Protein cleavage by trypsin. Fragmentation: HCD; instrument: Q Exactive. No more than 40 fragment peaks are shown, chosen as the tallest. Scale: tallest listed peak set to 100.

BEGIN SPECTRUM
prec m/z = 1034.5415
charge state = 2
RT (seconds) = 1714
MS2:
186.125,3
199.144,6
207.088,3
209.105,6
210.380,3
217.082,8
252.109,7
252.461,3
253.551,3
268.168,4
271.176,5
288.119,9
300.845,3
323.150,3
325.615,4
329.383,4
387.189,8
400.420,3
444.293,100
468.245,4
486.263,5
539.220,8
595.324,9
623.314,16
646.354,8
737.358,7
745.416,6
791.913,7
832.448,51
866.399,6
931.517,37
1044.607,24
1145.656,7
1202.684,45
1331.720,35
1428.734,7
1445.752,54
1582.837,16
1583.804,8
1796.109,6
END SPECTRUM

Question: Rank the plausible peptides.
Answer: VVSEAHNEGTIVSVSDGVIR
ID confidence: 99%

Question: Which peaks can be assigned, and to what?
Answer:
y4 444.293
y6 +SD 646.354
y7 +V 745.416
y8 +S 832.448
y9 +V 931.517
y10 +I 1044.607
y11 +T 1145.656
y12 +G 1202.684
y13 +E 1331.720
y14 +N 1445.752
y15 +H 1582.837
y15++ 791.913
b2 +VV 199.144
b5 +SEA 486.263
b6 +H 623.314
b7 +N 737.358
b8 +E 866.399
y2-NH3 271.176
y14-NH3 1428.734
b3-H2O 268.168
b5-H2O 468.245
a6 595.324
int(AH) 209.105
int(SE) 217.082
int(HN) 252.109
int(SEA) 288.119
int(VSEA) 387.189

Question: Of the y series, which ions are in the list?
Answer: y4, y6, y7, y8, y9, y10, y11, y12, y13, y14 and y15.

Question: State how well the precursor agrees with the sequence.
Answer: Expected m/z 1034.5371; deviation +4.3 ppm.